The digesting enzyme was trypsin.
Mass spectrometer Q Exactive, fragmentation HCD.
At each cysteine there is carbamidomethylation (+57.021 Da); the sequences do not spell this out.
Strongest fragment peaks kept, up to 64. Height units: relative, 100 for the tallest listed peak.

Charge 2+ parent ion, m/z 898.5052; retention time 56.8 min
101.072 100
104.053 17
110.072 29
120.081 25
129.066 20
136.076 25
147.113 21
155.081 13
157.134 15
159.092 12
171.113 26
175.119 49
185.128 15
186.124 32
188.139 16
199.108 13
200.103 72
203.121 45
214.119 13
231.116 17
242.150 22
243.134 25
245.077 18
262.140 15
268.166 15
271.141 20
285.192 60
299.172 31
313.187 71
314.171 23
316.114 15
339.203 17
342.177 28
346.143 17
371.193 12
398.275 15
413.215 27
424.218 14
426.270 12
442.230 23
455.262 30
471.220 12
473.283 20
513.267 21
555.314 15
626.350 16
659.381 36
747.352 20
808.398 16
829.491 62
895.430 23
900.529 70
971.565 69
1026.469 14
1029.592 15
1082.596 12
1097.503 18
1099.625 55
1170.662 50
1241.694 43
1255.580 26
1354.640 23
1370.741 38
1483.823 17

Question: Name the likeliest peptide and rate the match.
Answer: AGAILEAAQAAGLSVANLR - very high

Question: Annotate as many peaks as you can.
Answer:
* 101.072 = a_2
* 200.103 = b_3
* 313.187 = b_4
* 900.529 = y_9
* 971.565 = y_10
* 829.491 = y_8
* 285.192 = a_4
* 1099.625 = y_11
* 1170.662 = y_12
* 175.119 = y_1
* 1241.694 = y_13
* 1370.741 = y_14
* 659.381 = y_6
* 299.172 = internal-ANL
* 342.177 = internal-AAQA
* 171.113 = internal-GL
* 243.134 = internal-LE
* 314.171 = internal-LEA
* 242.150 = internal-GAI
* 473.283 = y_4
* 271.141 = internal-AAQ
* 129.066 = b_2
* 1483.823 = y_15
* 626.350 = b_7
* 555.314 = b_6
* 185.128 = internal-AI
* 157.134 = internal-AI-CO
* 398.275 = a_5
* 1082.596 = y_11-NH3
* 426.270 = b_5

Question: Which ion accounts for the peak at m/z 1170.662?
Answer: The peak at m/z 1170.662 belongs to y_12, i.e. the last 12 residues (AQAAGLSVANLR), charge 1+.

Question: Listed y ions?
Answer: y1, y4, y6, y8, y9, y10, y11, y12, y13, y14 and y15.

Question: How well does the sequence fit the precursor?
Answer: With a calculated m/z of 898.5049, the error comes to +0.4 ppm.

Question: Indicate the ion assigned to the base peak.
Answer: The ion at m/z 101.072 is a_2, corresponding to the first 2 residues (AG), charge 1+, minus CO.